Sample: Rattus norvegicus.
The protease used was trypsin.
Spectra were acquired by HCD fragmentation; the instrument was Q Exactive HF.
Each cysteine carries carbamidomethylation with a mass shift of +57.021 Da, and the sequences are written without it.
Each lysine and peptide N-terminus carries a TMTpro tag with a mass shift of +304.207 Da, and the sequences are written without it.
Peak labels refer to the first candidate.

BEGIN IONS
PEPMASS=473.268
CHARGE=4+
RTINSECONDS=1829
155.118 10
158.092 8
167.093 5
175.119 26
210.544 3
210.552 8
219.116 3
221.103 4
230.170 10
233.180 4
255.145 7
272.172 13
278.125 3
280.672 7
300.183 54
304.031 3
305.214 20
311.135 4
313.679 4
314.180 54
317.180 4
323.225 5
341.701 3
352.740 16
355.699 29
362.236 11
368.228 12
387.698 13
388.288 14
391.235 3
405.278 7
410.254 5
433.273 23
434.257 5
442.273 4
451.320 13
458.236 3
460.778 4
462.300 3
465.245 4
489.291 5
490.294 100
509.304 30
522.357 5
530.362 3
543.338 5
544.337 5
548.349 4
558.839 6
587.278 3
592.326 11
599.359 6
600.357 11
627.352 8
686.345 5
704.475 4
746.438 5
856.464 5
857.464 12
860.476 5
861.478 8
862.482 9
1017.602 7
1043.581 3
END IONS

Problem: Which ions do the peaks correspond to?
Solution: 175.119 y1, 272.172 y2, 704.475 y3, 352.740 y3(2+), 410.254 y4(2+), 460.778 y5(2+), 1017.602 y6, 509.304 y6(2+), 558.839 y7(2+), 362.236 b1, 433.273 b2, 490.294 b3, 627.352 b4, 314.180 b4(2+), 387.698 b5(2+), 158.092 y1-NH3, 255.145 y2-NH3, 405.278 a2, 462.300 a3, 599.359 a4, 530.362 KP internal, 746.438 PTDK internal, 305.214 cleaved tag

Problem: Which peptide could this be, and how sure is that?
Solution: GAGHM[Oxidation]VPTDKPR
Conf.: almost certain
Other contenders: -

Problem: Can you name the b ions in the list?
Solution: b1, b2, b3, b4 and b5.